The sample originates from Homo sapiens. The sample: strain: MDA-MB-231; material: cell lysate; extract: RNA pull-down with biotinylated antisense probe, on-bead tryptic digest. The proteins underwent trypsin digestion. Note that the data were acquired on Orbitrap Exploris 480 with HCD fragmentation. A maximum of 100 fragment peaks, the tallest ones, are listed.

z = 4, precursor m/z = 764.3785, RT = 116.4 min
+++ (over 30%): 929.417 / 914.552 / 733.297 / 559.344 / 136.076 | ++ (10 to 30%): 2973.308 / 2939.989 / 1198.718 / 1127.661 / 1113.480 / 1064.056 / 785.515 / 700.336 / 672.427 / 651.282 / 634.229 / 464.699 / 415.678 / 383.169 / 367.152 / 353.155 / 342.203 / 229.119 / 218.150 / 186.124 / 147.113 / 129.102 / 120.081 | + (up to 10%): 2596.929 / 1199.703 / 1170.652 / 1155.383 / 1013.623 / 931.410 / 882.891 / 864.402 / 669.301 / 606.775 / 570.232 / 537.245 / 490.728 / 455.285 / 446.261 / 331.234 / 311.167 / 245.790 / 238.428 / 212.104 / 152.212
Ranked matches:
1) M(+15.99)ADHYVPVPGGPNNNNYANVELILDIAK [0.99]
Modified residues: oxidation on M1 | Elemental formula: C135H208N36O43S | Monoisotopic mass: 3053.4917 Da | Error: -2.2 ppm | Source protein: Acetyl-CoA carboxylase 1 (ACACA, Q13085) | Organism: Homo sapiens | Measured neutral mass: 3053.485 Da
Peak annotations: 129.102 (y1-H2O), 136.076 (imm. Y), 147.113 (y1), 212.104 (PN internal), 218.150 (y2), 229.119 (VE internal), 331.234 (y3), 342.203 (VEL internal), 367.152 (b6++), 383.169 (GPNN internal), 415.678 (b7++), 446.261 (y4), 455.285 (VELI internal), 537.245 (PGGPNN internal), 559.344 (y5), 570.232 (b5-CH4SO), 634.229 (b5), 669.301 (b6-CH4SO), 672.427 (y6), 733.297 (b6), 785.515 (y7), 914.552 (y8), 929.417 (b8), 1013.623 (y9), 1127.661 (y10)